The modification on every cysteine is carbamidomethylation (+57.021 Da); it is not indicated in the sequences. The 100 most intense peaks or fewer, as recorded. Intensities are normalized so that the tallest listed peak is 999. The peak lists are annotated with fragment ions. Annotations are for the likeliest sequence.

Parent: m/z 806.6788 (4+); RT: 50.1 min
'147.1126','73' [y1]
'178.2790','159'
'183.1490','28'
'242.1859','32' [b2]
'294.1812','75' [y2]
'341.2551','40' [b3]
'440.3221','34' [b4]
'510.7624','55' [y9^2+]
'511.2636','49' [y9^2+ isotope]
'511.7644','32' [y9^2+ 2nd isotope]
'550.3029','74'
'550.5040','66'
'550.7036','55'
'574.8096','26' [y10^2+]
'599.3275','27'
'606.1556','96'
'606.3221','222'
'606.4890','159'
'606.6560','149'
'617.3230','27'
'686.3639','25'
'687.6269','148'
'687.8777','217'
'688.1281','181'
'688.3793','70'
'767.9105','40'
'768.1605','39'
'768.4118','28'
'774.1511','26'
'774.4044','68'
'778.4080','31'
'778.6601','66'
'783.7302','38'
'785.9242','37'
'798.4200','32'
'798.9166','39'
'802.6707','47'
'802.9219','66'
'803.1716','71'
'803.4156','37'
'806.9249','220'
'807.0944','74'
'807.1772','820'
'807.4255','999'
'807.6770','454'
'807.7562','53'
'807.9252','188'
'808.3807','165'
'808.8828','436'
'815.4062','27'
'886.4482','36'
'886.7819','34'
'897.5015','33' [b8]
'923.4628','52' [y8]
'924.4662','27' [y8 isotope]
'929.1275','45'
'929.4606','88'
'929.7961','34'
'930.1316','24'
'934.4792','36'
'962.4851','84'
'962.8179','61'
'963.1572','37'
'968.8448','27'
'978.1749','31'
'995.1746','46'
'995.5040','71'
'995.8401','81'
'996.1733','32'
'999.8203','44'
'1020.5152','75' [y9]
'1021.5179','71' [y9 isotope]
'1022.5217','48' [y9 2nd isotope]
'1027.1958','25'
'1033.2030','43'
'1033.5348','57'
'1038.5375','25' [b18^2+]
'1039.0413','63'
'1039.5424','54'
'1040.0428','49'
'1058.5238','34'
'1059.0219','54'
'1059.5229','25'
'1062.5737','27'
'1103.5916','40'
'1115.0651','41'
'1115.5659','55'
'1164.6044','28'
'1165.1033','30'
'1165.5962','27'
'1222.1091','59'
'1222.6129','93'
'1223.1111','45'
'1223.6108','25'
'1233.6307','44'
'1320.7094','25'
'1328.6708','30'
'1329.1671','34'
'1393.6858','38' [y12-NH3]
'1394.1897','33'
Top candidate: KLVVENVDVLTQMRTSFDKPDQMAALFK
Confidence: 0.90
Mods: none | Formula: C143H235N37O43S2 | Theoretical neutral mass: 3222.6781 Da

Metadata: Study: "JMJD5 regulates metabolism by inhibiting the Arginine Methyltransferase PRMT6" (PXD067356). Organisms in this study: Homo sapiens and Mus musculus. Conditions of this sample: genotype: JMJD5 wild type. Protein digestion was performed with trypsin. Instrument used: Orbitrap Fusion Lumos. Fragmentation used: HCD.